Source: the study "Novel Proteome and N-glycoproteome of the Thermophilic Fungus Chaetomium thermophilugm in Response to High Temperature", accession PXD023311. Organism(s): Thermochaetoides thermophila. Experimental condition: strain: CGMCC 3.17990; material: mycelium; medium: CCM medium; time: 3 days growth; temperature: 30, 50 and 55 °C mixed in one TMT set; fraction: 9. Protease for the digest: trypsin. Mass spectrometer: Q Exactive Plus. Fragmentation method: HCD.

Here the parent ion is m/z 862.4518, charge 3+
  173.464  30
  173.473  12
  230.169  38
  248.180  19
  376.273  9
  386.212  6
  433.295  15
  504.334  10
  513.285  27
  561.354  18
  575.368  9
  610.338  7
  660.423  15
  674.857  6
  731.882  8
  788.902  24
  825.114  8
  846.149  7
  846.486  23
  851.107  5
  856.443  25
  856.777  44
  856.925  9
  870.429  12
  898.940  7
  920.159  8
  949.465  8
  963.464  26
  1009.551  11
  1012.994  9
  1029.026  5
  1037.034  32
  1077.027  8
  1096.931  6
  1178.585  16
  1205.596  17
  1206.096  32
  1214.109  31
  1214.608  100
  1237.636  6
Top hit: (+229.16)-PADYK(+229.16)GEENNYGEVQGK(+229.16)
Match confidence: confident, 99%
PTMs: a TMT 6/10/11-plex tag on the N-terminus, a TMT 6/10/11-plex tag on K5 and a TMT 6/10/11-plex tag on K17
Mass error: -1.6 ppm
Bond coverage: 11 of 16
Protein: Uncharacterized protein (CTHT_0007020, G0RYK5)
Location: 211-227
Residues the ladder does not order: P1-D3, Y4-E7
Explained peaks:
  173.464  30 (unassigned)
  173.473  12 (unassigned)
  230.169  38 (whole tag)
  248.180  19 (unassigned)
  376.273  9 (y1)
  386.212  6 (unassigned)
  433.295  15 (y2)
  504.334  10 (unassigned)
  513.285  27 (b3)
  561.354  18 (y3)
  575.368  9 (unassigned)
  610.338  7 (b7²⁺)
  660.423  15 (y4)
  674.857  6 (b8²⁺)
  731.882  8 (b9²⁺)
  788.902  24 (b10²⁺)
  825.114  8 (unassigned)
  846.149  7 (unassigned)
  846.486  23 (y6)
  851.107  5 (unassigned)
  856.443  25 (p-H2O³⁺)
  856.777  44 (p-NH3³⁺)
  856.925  9 (unassigned)
  870.429  12 (b11²⁺)
  898.940  7 (b12²⁺)
  920.159  8 (unassigned)
  949.465  8 (unassigned)
  963.464  26 (b13²⁺)
  1009.551  11 (y7)
  1012.994  9 (b14²⁺)
  1029.026  5 (unassigned)
  1037.034  32 (y14²⁺)
  1077.027  8 (b15²⁺)
  1096.931  6 (unassigned)
  1178.585  16 (unassigned)
  1205.596  17 (unassigned)
  1206.096  32 (unassigned)
  1214.109  31 (unassigned)
  1214.608  100 (unassigned)
  1237.636  6 (y9)